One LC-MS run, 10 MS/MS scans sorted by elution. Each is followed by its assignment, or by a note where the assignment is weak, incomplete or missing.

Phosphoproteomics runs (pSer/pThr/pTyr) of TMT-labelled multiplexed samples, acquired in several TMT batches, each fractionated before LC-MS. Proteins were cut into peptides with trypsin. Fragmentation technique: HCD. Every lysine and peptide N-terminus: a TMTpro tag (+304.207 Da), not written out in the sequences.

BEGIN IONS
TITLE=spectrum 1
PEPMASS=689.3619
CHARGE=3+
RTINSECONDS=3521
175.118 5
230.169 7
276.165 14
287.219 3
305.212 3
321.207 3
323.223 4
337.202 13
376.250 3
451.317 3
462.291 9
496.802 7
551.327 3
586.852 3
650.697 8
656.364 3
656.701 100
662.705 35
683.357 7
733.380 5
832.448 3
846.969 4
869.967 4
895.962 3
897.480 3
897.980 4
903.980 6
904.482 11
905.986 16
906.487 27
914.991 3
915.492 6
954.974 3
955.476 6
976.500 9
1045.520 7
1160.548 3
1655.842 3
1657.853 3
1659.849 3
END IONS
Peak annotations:
m/z 175.118: y1
m/z 276.165: y2
m/z 305.212: tag ion
m/z 376.250: b1
m/z 462.291: b3(2+)
m/z 496.802: b4-H3PO4(2+)
m/z 656.701: prec-H3PO4(3+)
m/z 683.357: prec-H2O(3+)
m/z 733.380: y6
m/z 832.448: y7
m/z 846.969: b11-H3PO4(2+)
m/z 895.962: b11(2+)
m/z 976.500: y9
m/z 1045.520: y10-H3PO4
m/z 1160.548: y11-H3PO4
Rank 1: AKDS[Phospho]GSVSLQETR (very high)
Modified residues: phosphorylation on S4
Chemical formula: C71[13C]14H147N20[15N]4O32P
Theoretical neutral mass: 2065.0702 Da
Bonds covered: 7 of 12

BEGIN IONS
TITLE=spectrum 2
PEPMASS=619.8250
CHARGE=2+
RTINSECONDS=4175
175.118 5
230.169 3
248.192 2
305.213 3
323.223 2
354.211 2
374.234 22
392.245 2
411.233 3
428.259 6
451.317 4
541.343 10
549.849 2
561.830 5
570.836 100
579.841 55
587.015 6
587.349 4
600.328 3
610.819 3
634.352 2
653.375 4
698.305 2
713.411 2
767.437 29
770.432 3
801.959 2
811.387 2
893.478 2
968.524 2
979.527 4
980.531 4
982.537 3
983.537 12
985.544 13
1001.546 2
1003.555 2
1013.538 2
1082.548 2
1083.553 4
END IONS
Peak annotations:
m/z 175.118: y1
m/z 305.213: tag ion
m/z 354.211: y3-NH3
m/z 411.233: y4-NH3
m/z 428.259: y4
m/z 541.343: y5
m/z 570.836: prec-H3PO4(2+)
m/z 600.328: b3-H3PO4
m/z 610.819: prec-H2O(2+)
m/z 698.305: b3
m/z 713.411: b4-H3PO4
m/z 770.432: b5-H3PO4
m/z 811.387: b4
Rank 1: T[Phospho]DPLGPVR (low)

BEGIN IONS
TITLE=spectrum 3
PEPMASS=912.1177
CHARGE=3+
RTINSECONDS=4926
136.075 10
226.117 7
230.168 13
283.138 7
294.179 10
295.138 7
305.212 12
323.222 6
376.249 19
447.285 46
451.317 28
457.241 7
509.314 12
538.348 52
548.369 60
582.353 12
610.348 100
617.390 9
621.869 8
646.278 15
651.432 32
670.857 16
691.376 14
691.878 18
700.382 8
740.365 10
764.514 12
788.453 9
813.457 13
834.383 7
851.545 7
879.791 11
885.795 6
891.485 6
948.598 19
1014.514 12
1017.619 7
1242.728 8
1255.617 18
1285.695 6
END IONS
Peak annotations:
m/z 136.075: immonium Y
m/z 294.179: PPV internal
m/z 305.212: tag ion
m/z 376.249: b1
m/z 447.285: b2
m/z 451.317: y1
m/z 457.241: PPVY internal
m/z 548.369: y2
m/z 582.353: a3
m/z 610.348: b3
m/z 617.390: y3-H3PO4
m/z 646.278: PPSYSN internal
m/z 691.376: y10-H3PO4(2+)
m/z 691.878: y10-H3PO4(2+) M+1
m/z 740.365: y10(2+)
m/z 788.453: y5-H3PO4
m/z 891.485: b6
m/z 1255.617: b9
Rank 1: AAYPPSYSNPPVYHGNS[Phospho]PK (very high)
Modified residues: phosphorylation on S17
Chemical formula: C110[13C]14H183N26[15N]4O37P
Theoretical neutral mass: 2733.3449 Da
Bonds covered: 7 of 18

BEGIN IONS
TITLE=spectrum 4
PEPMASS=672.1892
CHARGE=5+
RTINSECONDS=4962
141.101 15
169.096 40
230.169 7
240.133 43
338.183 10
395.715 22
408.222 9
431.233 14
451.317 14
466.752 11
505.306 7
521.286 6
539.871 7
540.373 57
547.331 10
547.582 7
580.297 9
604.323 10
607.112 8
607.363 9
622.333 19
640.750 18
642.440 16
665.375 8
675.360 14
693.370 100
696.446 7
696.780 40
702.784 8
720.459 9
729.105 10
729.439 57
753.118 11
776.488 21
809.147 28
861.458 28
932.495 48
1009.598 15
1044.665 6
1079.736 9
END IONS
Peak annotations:
m/z 141.101: AP-CO internal
m/z 169.096: AP internal
m/z 240.133: APA internal
m/z 408.222: PAAPA internal
m/z 451.317: y1
m/z 521.286: b2
m/z 540.373: y4(2+)
m/z 604.323: b3-H2O
m/z 622.333: b3
m/z 665.375: a4
m/z 675.360: b4-H2O
m/z 693.370: b4
m/z 729.439: y11(3+)
m/z 753.118: y12(3+)
m/z 809.147: y14(3+)
m/z 861.458: b6
m/z 932.495: b7
m/z 1044.665: y11-H3PO4(2+)
m/z 1079.736: y4
Rank 1: SETAPAAPAAPAPVEKT[Phospho]PVKK (high)
Modified residues: phosphorylation on T17
Chemical formula: C124[13C]28H255N28[15N]8O44P
Theoretical neutral mass: 3355.9263 Da
Bonds covered: 9 of 20

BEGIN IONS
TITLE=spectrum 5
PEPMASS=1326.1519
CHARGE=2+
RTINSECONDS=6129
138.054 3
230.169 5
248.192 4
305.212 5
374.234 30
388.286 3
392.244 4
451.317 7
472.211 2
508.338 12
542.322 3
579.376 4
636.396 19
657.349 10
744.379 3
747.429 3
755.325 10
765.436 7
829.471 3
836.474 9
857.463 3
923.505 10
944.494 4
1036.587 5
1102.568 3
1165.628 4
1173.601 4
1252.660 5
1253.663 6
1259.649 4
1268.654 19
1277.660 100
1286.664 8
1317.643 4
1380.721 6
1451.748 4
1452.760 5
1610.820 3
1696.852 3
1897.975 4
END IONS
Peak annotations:
m/z 305.212: tag ion
m/z 451.317: y1
m/z 472.211: b1
m/z 508.338: y2
m/z 542.322: b3-H3PO4
m/z 579.376: y3
m/z 636.396: y4
m/z 657.349: b4-H3PO4
m/z 744.379: b5-H3PO4
m/z 747.429: y5-H2O
m/z 755.325: b4
m/z 765.436: y5
m/z 836.474: y6
m/z 857.463: b6-H3PO4
m/z 923.505: y7
m/z 944.494: b7-H3PO4
m/z 1036.587: y8
m/z 1102.568: b9-H3PO4
m/z 1165.628: y9
m/z 1173.601: b10-H3PO4
m/z 1252.660: y10
m/z 1253.663: y10 M+1
m/z 1317.643: prec-NH3(2+)
m/z 1380.721: y12
m/z 1451.748: y13
m/z 1452.760: y13 M+1
m/z 1696.852: y16
Rank 1: S[Phospho]PADSLSSAAGASELSAEGAGK (very high)
Modified residues: phosphorylation on S1
Chemical formula: C95[13C]14H182N25[15N]4O44P
Theoretical neutral mass: 2650.2984 Da
Bonds covered: 15 of 21

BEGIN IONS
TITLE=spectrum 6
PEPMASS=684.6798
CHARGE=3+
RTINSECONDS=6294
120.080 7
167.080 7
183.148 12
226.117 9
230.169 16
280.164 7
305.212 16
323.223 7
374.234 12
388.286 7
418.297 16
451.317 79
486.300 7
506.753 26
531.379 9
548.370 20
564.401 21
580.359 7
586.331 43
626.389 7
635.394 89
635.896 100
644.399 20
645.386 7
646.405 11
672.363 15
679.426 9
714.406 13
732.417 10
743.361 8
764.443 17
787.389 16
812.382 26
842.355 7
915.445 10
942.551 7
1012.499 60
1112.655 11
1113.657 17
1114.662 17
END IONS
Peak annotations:
m/z 305.212: tag ion
m/z 486.300: y4
m/z 506.753: y9(2+)
m/z 645.386: b4-H3PO4
m/z 672.363: y6
m/z 732.417: b5-H3PO4
m/z 743.361: b4
m/z 787.389: y7
m/z 812.382: b5-H2O
m/z 915.445: y8
m/z 942.551: b7-H3PO4
m/z 1012.499: y9
Rank 1: TS[Phospho]GISPLPQDGELTPR (moderate); alternatively T[Phospho]SGISPLPQDGELTPR (very low)

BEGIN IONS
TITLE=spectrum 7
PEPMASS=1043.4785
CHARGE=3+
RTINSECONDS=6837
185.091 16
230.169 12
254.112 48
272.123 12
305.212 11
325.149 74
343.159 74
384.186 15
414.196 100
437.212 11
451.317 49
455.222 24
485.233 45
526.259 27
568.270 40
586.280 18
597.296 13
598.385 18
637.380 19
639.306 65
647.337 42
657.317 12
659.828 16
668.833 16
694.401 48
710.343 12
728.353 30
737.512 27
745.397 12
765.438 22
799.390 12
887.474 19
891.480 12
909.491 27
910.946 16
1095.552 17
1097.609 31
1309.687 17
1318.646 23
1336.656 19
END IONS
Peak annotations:
m/z 305.212: tag ion
m/z 451.317: y1
Rank 1: M[Oxidation]PMGAAERGAGPQSS[Phospho]AAPWAGS[Phospho]EK (very low); alternatively M[Oxidation]PMGAAERGAGPQS[Phospho]SAAPWAGS[Phospho]EK (very low); alternatively MPM[Oxidation]GAAERGAGPQS[Phospho]SAAPWAGS[Phospho]EK (very low)

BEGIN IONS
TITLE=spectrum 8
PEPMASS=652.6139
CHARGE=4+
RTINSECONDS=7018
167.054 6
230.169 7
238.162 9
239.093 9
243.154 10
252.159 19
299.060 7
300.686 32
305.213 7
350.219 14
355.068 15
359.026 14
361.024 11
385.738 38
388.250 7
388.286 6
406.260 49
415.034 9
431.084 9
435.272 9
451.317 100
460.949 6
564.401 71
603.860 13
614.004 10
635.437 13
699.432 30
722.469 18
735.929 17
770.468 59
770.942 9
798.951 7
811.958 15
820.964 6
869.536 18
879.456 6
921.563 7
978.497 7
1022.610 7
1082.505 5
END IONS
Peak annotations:
m/z 305.213: tag ion
m/z 406.260: b1
m/z 451.317: y1
m/z 564.401: y2
m/z 635.437: y3
m/z 699.432: b4
m/z 722.469: y4
m/z 735.929: y11(2+)
m/z 770.468: b5
m/z 820.964: y13-H3PO4(2+)
m/z 869.536: b6
m/z 879.456: b14(2+)
m/z 921.563: y6
m/z 978.497: b16-NH3(2+)
m/z 1022.610: y7
Rank 1: TPPVAVTS[Phospho]PITHTAQSALK (high)
Modified residues: phosphorylation on S8
Chemical formula: C101[13C]14H194N25[15N]4O36P
Theoretical neutral mass: 2606.4330 Da
Bonds covered: 12 of 18

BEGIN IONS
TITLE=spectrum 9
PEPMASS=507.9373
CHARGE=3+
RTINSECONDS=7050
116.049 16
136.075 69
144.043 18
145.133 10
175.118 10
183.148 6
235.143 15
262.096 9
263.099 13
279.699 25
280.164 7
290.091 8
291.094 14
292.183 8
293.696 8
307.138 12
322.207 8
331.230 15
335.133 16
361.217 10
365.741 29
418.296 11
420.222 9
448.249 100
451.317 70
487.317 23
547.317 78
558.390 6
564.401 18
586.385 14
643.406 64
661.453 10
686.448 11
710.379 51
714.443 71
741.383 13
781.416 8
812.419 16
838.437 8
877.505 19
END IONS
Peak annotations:
m/z 136.075: immonium Y
m/z 175.118: y1
m/z 361.217: y3
m/z 418.296: b1
m/z 448.249: y4
m/z 487.317: b2-H3PO4
m/z 547.317: y5
m/z 586.385: b3-H3PO4
m/z 643.406: b4-H3PO4
m/z 710.379: y6
m/z 714.443: b5-H3PO4
m/z 741.383: b4
m/z 781.416: y7
m/z 812.419: b5
m/z 838.437: y8
m/z 877.505: b6-H3PO4
Rank 1: LS[Phospho]VGAYVSSVR (very high)
Modified residues: phosphorylation on S2
Chemical formula: C58[13C]7H110N15[15N]2O22P
Theoretical neutral mass: 1520.7924 Da
Bonds covered: 8 of 10

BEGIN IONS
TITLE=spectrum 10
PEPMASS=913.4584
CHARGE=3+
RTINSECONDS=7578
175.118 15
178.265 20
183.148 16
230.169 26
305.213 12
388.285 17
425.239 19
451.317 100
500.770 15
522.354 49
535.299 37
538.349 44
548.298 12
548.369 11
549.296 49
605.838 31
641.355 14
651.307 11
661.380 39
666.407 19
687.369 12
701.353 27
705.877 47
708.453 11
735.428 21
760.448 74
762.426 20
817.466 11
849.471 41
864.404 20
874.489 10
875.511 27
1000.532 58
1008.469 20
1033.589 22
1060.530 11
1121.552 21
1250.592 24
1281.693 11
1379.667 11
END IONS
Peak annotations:
m/z 305.213: tag ion
m/z 425.239: y5-H3PO4(2+)
m/z 451.317: y1
m/z 538.349: y2
m/z 548.298: b2
m/z 661.380: b3
m/z 666.407: y3
m/z 735.428: y4-H3PO4
m/z 760.448: b4
m/z 817.466: b5
m/z 849.471: y5-H3PO4
m/z 874.489: b6
m/z 1000.532: b8-H3PO4
m/z 1033.589: y7-H3PO4
m/z 1060.530: y6
Rank 1: DQLVGGGS[Phospho]PLAEVALNS[Phospho]QSK (high)
Modified residues: phosphorylation on S8 and phosphorylation on S17
Chemical formula: C99[13C]14H192N26[15N]4O43P2
Theoretical neutral mass: 2737.3586 Da
Bonds covered: 9 of 19